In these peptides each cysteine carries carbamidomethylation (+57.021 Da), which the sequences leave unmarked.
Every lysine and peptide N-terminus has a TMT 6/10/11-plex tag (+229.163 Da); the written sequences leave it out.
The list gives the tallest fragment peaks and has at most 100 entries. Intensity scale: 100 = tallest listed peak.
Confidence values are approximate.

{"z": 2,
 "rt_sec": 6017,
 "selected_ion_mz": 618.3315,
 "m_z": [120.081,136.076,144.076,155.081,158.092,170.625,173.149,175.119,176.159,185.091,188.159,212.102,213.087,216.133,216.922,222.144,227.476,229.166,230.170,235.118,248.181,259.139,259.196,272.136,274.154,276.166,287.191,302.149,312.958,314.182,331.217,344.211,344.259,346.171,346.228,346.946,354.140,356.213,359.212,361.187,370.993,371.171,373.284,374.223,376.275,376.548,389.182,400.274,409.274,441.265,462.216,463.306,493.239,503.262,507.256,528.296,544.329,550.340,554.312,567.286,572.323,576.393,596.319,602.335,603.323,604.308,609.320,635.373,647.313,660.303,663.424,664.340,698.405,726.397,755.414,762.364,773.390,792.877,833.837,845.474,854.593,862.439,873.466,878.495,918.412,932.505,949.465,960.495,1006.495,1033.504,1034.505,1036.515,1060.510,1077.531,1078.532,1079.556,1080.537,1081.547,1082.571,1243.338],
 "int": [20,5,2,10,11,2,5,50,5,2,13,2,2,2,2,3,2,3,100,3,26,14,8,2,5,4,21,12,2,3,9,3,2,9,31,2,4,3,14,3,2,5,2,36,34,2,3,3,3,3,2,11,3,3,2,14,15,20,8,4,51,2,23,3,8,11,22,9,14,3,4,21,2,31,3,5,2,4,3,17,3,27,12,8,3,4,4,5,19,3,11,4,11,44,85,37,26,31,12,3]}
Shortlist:
* GSPTPGFSTR | 99%
Modified residues: only the fixed ones
Chemical formula: C51[13C]4H87N14[15N]O17
Cleavages seen: 8 of 9
Measured neutral mass: 1234.648 Da
Order not shown by the fragments: P3-T4
Ion assignments: imm. F (120.081), y(1)-NH3 (158.092), y(1) (175.119), intact tag (230.170), y(2)-NH3 (259.139), a(1) (259.196), y(2) (276.166), b(1) (287.191), PGF internal (302.149), y(3)-NH3 (346.171), a(2) (346.228), b(2)-H2O (356.213), b(2) (374.223), PGFS internal (389.182), y(4)-NH3 (493.239), a(4) (544.329), b(4)-H2O (554.312), y(5) (567.286), b(4) (572.323), precursor-H2O^2 (609.320), y(6)-NH3 (647.313), y(6) (664.340), a(6) (698.405), b(6) (726.397), a(7) (845.474), y(8) (862.439), b(7) (873.466), a(8) (932.505), y(9) (949.465), b(8) (960.495)

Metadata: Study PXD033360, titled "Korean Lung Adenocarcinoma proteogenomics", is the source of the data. Sample origin: Homo sapiens. Sample details: material: lung tissue; clinical group: never-smoker lung adenocarcinoma without EGFR or ALK alteration; extract: tryptic peptides, high-pH reversed-phase fraction, global proteome; fraction: 12. Peptides were produced with trypsin as the protease. MS/MS on Q Exactive, fragmentation by HCD.